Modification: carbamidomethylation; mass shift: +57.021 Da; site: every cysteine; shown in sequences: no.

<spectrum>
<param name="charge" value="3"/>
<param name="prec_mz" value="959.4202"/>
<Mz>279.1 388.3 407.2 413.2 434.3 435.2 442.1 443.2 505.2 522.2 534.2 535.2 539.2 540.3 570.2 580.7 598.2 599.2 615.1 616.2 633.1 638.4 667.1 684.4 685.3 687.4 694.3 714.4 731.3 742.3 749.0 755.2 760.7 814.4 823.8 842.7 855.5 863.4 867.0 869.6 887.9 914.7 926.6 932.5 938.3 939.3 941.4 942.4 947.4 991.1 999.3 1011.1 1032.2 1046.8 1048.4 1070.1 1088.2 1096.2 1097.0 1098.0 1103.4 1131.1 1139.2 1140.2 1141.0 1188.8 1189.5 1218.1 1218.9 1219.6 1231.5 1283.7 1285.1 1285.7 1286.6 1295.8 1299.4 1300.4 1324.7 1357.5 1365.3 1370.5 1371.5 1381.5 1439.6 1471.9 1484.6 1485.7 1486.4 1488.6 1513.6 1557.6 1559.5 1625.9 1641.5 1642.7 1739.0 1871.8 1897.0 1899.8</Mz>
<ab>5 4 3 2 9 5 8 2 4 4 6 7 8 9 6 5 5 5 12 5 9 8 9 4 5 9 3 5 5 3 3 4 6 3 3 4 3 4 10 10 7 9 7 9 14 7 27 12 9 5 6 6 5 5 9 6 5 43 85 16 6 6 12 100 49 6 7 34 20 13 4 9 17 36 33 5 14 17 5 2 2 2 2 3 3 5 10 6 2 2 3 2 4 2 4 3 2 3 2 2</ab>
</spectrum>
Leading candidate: M[Oxidation]MYGVSPWGDSPIDFEDSAHVPCPR[Label:13C(6)15N(4)]
Est. probability: 75%
Also possible: MM[Oxidation]YGVSPWGDSPIDFEDSAHVPCPR[Label:13C(6)15N(4)] 20%
Source protein: Acetyl-CoA carboxylase 1 (ACACA, Q13085)
Protein positions: 478-502
Organism: Homo sapiens
Neutral mass: 2875.239 Da
Labelled peaks (top candidate): {"279.1": "b2", "388.3": "y6++", "522.2": "y4-NH3", "539.2": "y4", "598.2": "b5", "638.4": "y5", "667.1": "b6-H2O", "685.3": "b6", "867.0": "y23+++", "914.7": "b16++", "926.6": "y16++", "1048.4": "y9 or y18++", "1096.2": "y19++", "1140.2": "y20++", "1189.5": "y21++", "1218.1": "y22++ or b22++", "1299.4": "y23++", "1365.3": "y24++", "1439.6": "y12"}

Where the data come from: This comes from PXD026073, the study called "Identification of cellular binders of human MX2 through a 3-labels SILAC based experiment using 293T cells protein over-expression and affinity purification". The sample analysed here came from Homo sapiens. The sample: strain: 293T; material: cell lysate; extract: streptavidin affinity purification. Digested with trypsin. Mass spectrometer used: LTQ Orbitrap Velos. MS2 resolution: low (0.5 m/z tolerance).